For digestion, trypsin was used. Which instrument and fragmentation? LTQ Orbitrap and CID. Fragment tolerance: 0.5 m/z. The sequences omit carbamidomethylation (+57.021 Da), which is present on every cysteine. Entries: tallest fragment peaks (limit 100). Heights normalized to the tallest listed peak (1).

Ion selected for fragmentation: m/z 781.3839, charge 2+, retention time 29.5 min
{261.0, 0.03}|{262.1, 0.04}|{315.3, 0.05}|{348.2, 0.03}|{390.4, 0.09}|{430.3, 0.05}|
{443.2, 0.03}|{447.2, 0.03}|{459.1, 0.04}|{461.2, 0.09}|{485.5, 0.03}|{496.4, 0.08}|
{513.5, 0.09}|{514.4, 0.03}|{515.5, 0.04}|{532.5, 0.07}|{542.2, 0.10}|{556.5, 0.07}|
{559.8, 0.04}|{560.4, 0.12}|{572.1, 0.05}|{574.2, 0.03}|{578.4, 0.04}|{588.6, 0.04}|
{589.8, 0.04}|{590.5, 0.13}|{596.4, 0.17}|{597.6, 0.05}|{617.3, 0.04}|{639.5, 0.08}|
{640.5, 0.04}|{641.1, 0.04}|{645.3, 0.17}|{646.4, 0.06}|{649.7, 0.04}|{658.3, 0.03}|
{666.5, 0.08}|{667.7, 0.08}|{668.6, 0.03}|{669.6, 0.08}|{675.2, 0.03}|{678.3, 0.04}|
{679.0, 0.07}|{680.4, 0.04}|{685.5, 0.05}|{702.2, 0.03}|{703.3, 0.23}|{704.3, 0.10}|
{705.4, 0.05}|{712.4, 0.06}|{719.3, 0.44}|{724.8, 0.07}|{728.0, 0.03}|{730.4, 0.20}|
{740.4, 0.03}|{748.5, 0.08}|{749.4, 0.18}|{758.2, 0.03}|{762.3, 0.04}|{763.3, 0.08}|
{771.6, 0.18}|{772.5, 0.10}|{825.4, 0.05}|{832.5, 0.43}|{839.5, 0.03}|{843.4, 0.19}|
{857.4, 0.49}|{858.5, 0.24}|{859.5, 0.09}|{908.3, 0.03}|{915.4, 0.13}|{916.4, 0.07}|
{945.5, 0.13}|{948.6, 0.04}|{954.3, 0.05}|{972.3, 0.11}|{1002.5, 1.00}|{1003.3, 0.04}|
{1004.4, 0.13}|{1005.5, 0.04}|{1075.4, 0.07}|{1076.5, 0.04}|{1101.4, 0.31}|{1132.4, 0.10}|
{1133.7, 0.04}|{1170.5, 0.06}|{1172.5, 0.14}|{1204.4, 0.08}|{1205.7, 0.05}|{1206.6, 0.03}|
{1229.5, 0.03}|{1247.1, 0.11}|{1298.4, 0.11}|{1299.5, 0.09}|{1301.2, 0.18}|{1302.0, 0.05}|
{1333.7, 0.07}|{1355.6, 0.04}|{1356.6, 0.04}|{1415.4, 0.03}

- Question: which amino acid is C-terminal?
  Lysine (K).

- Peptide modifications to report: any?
  Yes, the peptide bears oxidation on M2.

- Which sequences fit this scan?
  LM[Oxidation]EAVGLIECDPAK (confident, 99%)

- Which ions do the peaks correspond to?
  y9 at 1002.5 | y6 at 719.3 | y7 at 832.5 | y10 at 1101.4 | b7 at 730.4 | b8 at 843.4 | y11 at 1172.5 | y8 at 945.5 | b5 at 560.4 | b9 at 972.3 | b10 at 1132.4 | b5-H2O at 542.2 | b4 at 461.2 | b3 at 390.4 | b7-H2O at 712.4 | y3 at 315.3 | y4 at 430.3 | b8-H2O at 825.4 | y5-H2O at 572.1 | b6 at 617.3 | y9 iso1 at 1003.3 | b2 at 261.0 | b11-H2O at 1229.5 | b4-H2O at 443.2

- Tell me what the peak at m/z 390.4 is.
  Assignment for m/z 390.4: b3, i.e. the first 3 residues (LME), charge 1+.